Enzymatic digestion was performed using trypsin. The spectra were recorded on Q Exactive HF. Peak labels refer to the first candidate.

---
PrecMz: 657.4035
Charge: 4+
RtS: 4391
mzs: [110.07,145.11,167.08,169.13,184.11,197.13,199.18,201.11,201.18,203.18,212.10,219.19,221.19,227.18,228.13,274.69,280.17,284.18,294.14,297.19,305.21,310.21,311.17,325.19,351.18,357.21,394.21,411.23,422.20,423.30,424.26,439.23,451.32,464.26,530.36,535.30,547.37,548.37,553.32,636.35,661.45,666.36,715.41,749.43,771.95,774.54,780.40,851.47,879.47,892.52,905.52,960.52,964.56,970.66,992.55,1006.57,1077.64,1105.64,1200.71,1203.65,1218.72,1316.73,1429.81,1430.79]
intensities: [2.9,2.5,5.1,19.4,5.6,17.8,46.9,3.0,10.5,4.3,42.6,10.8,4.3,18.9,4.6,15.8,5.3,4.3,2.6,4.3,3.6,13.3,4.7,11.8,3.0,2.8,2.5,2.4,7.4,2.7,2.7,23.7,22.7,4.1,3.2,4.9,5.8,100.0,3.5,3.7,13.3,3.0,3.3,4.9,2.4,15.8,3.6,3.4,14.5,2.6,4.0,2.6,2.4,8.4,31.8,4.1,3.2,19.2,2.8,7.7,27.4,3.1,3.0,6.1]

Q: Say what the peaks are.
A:
451.32: y1 +K[iTRAQ8plex]
548.37: y2 +P
274.69: y2++
661.45: y3 +L
774.54: y4 +L
970.66: y6 +PV
1200.71: y21++
227.18: b2 +LL
892.52: b9
1006.57: b11 +GG
1105.64: b12 +V
553.32: b12++
1218.72: b13 +I
1429.81: b15 +PN
715.41: b15++
771.95: b16++ +I
530.36: y2-H2O
199.18: a2
1077.64: a12
169.13: PV-CO internal
184.11: PN-CO internal
197.13: PV internal
212.10: PN internal
228.13: NI internal
310.21: VIP internal
311.17: NPV internal
325.19: IPN internal
351.18: HGGV internal
357.21: LSGV internal
423.30: PVLL internal
424.26: VIPN internal
439.23: PNIN internal
110.07: imm(H)
305.21: cleaved tag

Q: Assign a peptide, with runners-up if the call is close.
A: LLSGVTIAHGGVIPNINPVLLPK[iTRAQ8plex]
Reliability: firm, 99%

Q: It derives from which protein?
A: Histone H2A.2.1 (P02276), residues 103 to 125 (shared; other genes: 6).

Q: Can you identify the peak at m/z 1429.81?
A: The peak at m/z 1429.81 is b15: the first 15 residues (LLSGVTIAHGGVIPN), charge 1+.